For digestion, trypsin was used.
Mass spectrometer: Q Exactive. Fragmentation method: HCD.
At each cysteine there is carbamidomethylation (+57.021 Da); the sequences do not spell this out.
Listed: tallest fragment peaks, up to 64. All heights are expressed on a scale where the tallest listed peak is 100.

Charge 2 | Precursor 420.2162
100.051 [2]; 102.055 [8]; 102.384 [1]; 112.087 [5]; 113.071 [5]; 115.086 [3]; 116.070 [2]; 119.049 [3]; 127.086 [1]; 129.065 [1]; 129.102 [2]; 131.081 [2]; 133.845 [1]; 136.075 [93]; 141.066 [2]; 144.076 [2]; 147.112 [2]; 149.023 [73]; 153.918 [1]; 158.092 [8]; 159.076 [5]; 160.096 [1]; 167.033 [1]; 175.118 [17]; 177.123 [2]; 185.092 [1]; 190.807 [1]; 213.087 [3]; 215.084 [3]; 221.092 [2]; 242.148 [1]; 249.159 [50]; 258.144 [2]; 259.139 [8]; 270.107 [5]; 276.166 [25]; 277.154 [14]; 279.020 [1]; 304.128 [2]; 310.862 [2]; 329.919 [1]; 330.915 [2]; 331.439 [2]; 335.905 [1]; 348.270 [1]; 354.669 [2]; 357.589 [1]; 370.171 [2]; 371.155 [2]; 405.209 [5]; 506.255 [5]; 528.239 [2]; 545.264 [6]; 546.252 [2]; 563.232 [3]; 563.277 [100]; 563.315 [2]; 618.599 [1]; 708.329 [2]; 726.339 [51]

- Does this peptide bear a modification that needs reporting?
  Nope.

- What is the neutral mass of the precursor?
  (m/z − 1.00728) × 2 = 838.418 Da.

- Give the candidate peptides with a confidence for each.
  1. IYGTETR (near certain, 99%)

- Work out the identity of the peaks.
  175.118 y1, 276.166 y2, 405.209 y3, 506.255 y4, 563.277 y5, 726.339 y6, 277.154 b2, 158.092 y1-NH3, 545.264 y5-H2O, 708.329 y6-H2O, 354.669 y6-H2O++, 546.252 b5-H2O, 249.159 a2, 131.081 internal GT-CO, 141.066 internal GT-H2O, 159.076 internal GT, 221.092 internal YG, 102.055 E immonium, 112.087 R-NH3 immonium, 136.075 Y immonium

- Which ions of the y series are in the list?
  y1, y2, y3, y4, y5 and y6.